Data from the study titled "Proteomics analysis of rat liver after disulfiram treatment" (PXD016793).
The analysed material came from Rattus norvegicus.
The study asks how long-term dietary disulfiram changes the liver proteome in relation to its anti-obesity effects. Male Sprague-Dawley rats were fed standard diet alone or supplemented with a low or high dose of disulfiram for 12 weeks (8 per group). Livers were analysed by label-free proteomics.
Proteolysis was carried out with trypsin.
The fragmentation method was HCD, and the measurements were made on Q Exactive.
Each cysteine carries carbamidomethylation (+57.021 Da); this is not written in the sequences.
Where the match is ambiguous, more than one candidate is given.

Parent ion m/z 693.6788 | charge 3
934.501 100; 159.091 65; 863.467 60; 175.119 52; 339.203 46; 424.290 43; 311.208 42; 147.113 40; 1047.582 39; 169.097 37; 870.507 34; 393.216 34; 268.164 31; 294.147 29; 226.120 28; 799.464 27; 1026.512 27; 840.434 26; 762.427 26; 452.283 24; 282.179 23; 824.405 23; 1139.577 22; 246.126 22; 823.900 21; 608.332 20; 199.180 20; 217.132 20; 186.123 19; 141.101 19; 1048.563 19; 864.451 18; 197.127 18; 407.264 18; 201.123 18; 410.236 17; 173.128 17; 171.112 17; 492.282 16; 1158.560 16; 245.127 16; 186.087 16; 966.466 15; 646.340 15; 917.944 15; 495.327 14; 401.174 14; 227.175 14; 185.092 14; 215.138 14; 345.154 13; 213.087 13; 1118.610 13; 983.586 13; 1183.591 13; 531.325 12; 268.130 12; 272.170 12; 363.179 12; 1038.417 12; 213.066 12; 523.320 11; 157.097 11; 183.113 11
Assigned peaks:
y1 +R: 175.119
y4 +LKD: 531.325
y5 +D: 646.340
y7 +GH: 840.434
y8 +W: 1026.512
y9 +L: 1139.577
y13++: 823.900
y15++ +ST: 917.944
y16++ +P: 966.466
b2 +FP: 245.127
a2: 217.132
W immonium: 159.091
y13++ isotope: 824.405
First choice: FPSTPSHWLWGHDLKDR [secure, 99%]
Elemental formula: C97H135N27O25
Theoretical neutral mass: 2078.0122 Da
Mass error: +1.1 ppm
Bond coverage: 9 of 16
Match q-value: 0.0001
Likely co-fragmented peptide: LGPALATGNVVVM[Oxidation]K (2+), giving y1 147.113, b2 171.112, b3 268.164, y2 294.147, y3 393.216, b5 452.283, y4 492.282, b6 523.320, y9 934.501, y10 1047.582, y11 1118.610